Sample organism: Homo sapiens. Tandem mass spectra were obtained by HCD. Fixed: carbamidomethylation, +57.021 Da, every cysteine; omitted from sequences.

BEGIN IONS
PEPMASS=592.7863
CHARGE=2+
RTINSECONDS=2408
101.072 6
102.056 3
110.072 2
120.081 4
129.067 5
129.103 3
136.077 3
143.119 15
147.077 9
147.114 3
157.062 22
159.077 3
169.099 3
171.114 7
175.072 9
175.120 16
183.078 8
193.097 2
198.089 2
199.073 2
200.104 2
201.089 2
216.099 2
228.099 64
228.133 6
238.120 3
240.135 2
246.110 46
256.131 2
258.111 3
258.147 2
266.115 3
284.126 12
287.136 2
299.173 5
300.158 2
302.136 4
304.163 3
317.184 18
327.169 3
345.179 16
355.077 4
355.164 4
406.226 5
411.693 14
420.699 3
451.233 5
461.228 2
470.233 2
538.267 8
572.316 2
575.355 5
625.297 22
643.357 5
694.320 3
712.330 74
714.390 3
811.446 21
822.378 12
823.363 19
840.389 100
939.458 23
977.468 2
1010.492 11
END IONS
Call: SSAVQSSSFER (prob. 99%)
Elemental formula: C48H77N15O20; Theoretical neutral mass: 1183.5469 Da; Error: +9.4 ppm; Bond coverage: 9 of 10; Species: Homo sapiens; Precursor neutral mass: 1183.558 Da
Explained peaks: 101.072 is Imm-Q; 102.056 is Imm-E; 120.081 is Imm-F; 143.119 is internal-AV-CO; 147.077 is a2+; 157.062 is b2-H2O+; 159.077 is internal-SA; 171.114 is internal-AV; 175.072 is b2+; 175.120 is y1+; 198.089 is internal-QS-H2O; 216.099 is internal-QS; 228.099 is b3-H2O+; 240.135 is internal-SAV-H2O; 246.110 is b3+; 258.147 is internal-SAV; 287.136 is y2-NH3+; 299.173 is internal-AVQ; 304.163 is y2+; 317.184 is a4+; 327.169 is b4-H2O+; 345.179 is b4+; 411.693 is y7-H2O++; 420.699 is y7++; 451.233 is y3+; 461.228 is y8-H2O++; 470.233 is y8++; 538.267 is y4+; 625.297 is y5+; 694.320 is y6-H2O+; 712.330 is y6+; 822.378 is y7-H2O+; 823.363 is y7-NH3+; 840.389 is y7+; 939.458 is y8+; 1010.492 is y9+